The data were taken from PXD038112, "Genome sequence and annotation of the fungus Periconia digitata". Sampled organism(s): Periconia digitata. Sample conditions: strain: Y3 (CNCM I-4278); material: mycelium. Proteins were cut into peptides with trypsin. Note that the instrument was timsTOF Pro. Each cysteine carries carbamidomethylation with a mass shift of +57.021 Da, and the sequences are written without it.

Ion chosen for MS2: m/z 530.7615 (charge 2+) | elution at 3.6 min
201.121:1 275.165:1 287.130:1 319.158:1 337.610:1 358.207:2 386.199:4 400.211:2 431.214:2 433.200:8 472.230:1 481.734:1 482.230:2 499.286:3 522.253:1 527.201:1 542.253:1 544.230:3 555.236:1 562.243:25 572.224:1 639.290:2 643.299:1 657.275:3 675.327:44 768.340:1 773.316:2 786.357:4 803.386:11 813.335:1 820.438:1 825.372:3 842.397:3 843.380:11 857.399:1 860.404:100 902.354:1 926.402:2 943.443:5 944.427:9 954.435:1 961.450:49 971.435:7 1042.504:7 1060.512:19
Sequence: VTGQIENDGK
Confidence: confident
PTMs: none
Molecular formula: C43H73N13O18
Mass error: -10.6 ppm
Share of listed intensity explained: 87%
Bond coverage: 8 of 9
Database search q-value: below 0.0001
Source protein: Cytochrome b-c1 complex subunit 6, mitochondrial (PDIGIT_LOCUS3553, A0A9W4U6W7)
Organism: Periconia digitata
Measured neutral mass: 1059.508 Da
Order not shown by the fragments: G9-K10
Peak annotations: 201.121 is b2, 287.130 is internal TGQ, 319.158 is y3, 358.207 is a4, 386.199 is b4, 433.200 is y4, 472.230 is y9-H2O++, 499.286 is b5, 522.253 is parent-NH3++, 544.230 is y5-H2O, 562.243 is y5, 675.327 is y6, 786.357 is y7-NH3, 803.386 is y7, 842.397 is y8-H2O, 843.380 is y8-NH3, 857.399 is b8, 860.404 is y8, 943.443 is y9-H2O, 944.427 is y9-NH3, 961.450 is y9, 1060.512 is parent